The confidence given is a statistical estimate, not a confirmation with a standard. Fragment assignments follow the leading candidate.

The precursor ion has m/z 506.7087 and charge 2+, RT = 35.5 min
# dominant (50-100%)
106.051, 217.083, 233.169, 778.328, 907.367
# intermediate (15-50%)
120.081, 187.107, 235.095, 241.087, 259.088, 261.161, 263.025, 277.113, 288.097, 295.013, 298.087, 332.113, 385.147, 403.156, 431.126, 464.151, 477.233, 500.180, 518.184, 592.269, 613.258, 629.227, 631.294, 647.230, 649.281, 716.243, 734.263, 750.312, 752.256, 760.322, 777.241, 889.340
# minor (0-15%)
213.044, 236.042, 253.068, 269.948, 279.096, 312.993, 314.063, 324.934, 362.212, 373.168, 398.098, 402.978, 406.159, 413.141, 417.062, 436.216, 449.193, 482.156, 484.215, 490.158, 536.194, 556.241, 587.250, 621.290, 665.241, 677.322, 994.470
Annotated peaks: 106.051 = y1; 120.081 = immonium F; 217.083 = y2-H2O; 233.169 = a2; 235.095 = y2; 261.161 = b2; 332.113 = int(TDD); 362.212 = b3; 403.156 = y4-H2O; 477.233 = b4; 518.184 = y5-H2O; 536.194 = y5; 592.269 = b5; 621.290 = a6; 649.281 = b6; 734.263 = y7-H2O; 752.256 = y7; 760.322 = b7-H2O; 778.328 = b7; 889.340 = b8-H2O; 907.367 = b8
Putative peptide: FITDDGEES
P(correct): 99%
PTMs: none; Chemical formula: C42H61N9O20; Calculated monoisotopic mass: 1011.4033 Da; Cleavages seen: 7 of 8; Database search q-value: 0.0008; Observed mass: 1011.403 Da

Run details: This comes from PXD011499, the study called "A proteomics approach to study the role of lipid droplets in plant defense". The sample was sourced from Arabidopsis thaliana. Conditions of this sample: material: leaf lipid droplets. Enzymatic digestion was performed using trypsin. Recorded on TripleTOF 5600.